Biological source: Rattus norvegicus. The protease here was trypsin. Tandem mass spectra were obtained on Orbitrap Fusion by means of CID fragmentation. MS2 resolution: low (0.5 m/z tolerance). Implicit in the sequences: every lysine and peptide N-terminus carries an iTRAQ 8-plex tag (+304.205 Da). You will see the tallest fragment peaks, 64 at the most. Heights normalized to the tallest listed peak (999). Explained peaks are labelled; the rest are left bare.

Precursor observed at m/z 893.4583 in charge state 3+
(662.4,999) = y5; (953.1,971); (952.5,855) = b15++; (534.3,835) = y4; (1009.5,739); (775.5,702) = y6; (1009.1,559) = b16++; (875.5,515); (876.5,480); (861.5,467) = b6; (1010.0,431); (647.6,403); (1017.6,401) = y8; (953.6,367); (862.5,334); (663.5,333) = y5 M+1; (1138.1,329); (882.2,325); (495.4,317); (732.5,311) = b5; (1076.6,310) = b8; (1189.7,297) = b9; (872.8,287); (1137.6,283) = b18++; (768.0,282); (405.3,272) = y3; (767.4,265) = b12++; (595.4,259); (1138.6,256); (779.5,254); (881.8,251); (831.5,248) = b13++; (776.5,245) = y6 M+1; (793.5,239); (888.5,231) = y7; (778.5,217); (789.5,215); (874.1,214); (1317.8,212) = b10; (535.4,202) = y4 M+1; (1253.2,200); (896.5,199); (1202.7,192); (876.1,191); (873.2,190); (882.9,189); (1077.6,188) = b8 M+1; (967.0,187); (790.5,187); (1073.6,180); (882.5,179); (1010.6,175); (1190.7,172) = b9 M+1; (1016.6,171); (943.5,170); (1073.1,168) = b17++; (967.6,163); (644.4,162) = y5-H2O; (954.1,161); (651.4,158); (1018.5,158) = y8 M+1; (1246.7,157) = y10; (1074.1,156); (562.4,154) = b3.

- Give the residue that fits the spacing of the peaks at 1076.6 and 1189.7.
  Observed difference: 113.1. Matching residue: leucine or isoleucine (L/I). Residue mass: 113.1.

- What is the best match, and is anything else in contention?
  DAAGLESQLQDTQELLQEETR [strong, 85%]; else EVASLGSQLQDTQELLQEETR [very weak, 15%]

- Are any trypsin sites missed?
  There are none.